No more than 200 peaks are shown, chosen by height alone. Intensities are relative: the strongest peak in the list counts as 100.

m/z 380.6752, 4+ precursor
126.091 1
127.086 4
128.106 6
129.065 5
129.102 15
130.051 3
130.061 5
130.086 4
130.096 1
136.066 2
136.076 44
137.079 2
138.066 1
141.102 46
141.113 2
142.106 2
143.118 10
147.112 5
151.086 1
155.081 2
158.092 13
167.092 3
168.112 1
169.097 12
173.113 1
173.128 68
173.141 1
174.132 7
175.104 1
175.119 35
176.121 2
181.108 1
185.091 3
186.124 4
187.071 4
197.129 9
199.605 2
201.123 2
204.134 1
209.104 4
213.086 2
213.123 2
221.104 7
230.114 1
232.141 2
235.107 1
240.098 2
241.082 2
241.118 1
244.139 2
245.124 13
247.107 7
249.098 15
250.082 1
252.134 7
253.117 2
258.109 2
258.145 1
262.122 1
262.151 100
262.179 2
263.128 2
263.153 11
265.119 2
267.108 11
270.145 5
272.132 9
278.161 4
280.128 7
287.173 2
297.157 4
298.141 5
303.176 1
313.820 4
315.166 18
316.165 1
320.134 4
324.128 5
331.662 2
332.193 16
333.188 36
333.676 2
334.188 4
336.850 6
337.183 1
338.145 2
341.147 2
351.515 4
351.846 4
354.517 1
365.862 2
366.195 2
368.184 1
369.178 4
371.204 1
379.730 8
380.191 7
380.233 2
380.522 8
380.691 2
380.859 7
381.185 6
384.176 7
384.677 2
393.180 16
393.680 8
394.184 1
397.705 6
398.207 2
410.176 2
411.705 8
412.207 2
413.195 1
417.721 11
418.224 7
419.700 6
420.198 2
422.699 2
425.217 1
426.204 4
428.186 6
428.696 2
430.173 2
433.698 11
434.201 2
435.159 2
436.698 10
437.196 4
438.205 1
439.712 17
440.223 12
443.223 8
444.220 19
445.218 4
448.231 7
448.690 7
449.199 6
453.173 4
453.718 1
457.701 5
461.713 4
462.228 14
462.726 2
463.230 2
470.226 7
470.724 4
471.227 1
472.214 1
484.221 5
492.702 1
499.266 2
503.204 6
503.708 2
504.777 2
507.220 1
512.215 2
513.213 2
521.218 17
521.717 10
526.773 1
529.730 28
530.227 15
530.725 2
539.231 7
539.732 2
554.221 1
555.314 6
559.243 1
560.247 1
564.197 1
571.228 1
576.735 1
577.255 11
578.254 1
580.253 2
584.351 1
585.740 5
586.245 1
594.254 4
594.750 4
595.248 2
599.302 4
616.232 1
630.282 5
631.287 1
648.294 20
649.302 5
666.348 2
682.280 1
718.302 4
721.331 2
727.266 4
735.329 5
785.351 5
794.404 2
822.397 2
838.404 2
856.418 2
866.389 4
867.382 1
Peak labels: 262.151 = y2, 136.076 = imm(Y), 333.188 = y3, 175.119 = y1, 529.730 = b8^2, 648.294 = y6, 444.220 = y4-H2O, 315.166 = b2, 521.218 = b8-NH3^2, 393.180 = y7^2, 249.098 = internal EH-H2O, 530.227 = b8^2 13C, 462.228 = y4, 245.124 = y2-NH3, 158.092 = y1-NH3, 267.108 = internal EH, 263.153 = y2 13C, 577.255 = y5, 436.698 = b6^2, 521.717 = b8-NH3^2 13C, 443.223 = b3, 393.680 = y7^2 13C, 384.176 = y7-H2O^2, 280.128 = y5-H2O^2, 539.231 = y9^2, 428.186 = b6-NH3^2, 585.740 = b9-NH3^2, 324.128 = internal HAD, 298.141 = b2-NH3, 630.282 = y6-H2O, 735.329 = b5, 785.351 = y7, 649.302 = y6 13C, 457.701 = y8^2, 437.196 = b6^2 13C, 594.750 = y10-NH3^2, 718.302 = b5-NH3, 594.254 = b9^2, 297.157 = b2-H2O, 453.173 = internal EHAD, 209.104 = internal HA, 186.124 = b1, 320.134 = internal EHA-H2O, 187.071 = internal AD, 137.079 = imm(Y) 13C, 430.173 = internal YEH, 258.109 = internal EQ, 338.145 = internal EHA, 176.121 = y1 13C, 530.725 = b8^2 13C2, 539.732 = y9^2 13C, 463.230 = y4 13C, 244.139 = y2-H2O, 384.677 = y7-H2O^2 13C, 240.098 = internal EQ-H2O, 595.248 = y10-NH3^2 13C, 287.173 = a2, 181.108 = internal HA-CO, 230.114 = internal EQ-CO, 586.245 = b9-NH3^2 13C, 425.217 = b3-H2O, 394.184 = y7^2 13C2, 631.287 = y6-H2O 13C, 472.214 = b7^2, 559.243 = y5-H2O, 578.254 = y5 13C
Candidate peptides:
1) [Carbamidomethyl]-KEQYEHADEASR (0.85)
Theoretical neutral mass: 1518.6699 Da
Precursor mass error: +1.2 ppm
Intensity explained: 51%
Source protein: Filensin (BFSP1, Q12934)
Protein positions: 12-23

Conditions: The analysed material came from Homo sapiens. The sample: material: lens fiber cells; extract: urea-insoluble fraction; lens region: inner nucleus. The protease used was trypsin. Fragmentation: HCD; instrument: Q Exactive.